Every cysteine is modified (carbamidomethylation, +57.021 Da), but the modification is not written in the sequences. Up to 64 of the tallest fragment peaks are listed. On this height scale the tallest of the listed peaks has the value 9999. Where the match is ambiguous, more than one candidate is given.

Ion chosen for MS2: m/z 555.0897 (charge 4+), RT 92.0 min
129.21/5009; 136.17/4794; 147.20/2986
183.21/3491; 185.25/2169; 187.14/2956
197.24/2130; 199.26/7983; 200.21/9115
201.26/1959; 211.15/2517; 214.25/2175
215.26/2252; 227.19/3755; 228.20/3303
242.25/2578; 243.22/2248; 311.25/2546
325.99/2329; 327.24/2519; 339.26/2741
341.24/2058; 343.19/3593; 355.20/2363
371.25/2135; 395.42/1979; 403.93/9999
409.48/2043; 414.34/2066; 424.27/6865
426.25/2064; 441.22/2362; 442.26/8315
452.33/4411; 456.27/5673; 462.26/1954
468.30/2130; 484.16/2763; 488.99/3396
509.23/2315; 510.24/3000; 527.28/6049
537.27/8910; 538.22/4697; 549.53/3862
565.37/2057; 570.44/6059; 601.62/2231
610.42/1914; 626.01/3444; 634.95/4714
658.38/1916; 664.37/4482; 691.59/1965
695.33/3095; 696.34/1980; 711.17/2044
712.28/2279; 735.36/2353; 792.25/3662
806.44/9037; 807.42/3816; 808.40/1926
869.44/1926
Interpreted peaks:
147.20: y1
806.44: y7
403.93: y7(2+)
570.44: y10(2+)
634.95: y11(2+)
691.59: y12(2+)
227.19: b2
355.20: b3
452.33: b4
565.37: b5
735.36: b7
549.53: b15(3+)
129.21: y1-18
341.24: y3-18
199.26: a2
327.24: a3
136.17: immonium Y
807.42: y7 M+1
Peptide call: LIKPLLGTLEYGLPHVNLVK [99%]
Mods: none | Chemical formula: C106H177N25O26 | Calculated monoisotopic mass: 2216.3297 Da | Intensity explained: 35%

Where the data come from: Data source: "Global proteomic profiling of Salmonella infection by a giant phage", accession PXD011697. Sample: Salmonella phage SPN3US. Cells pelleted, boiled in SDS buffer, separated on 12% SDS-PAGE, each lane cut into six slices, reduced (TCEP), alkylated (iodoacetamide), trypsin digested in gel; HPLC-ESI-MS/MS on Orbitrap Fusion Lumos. The protein sample was treated with trypsin for digestion. The measurements were made on Orbitrap Fusion Lumos. Fragment masses are of low resolution, good to about 0.5 m/z.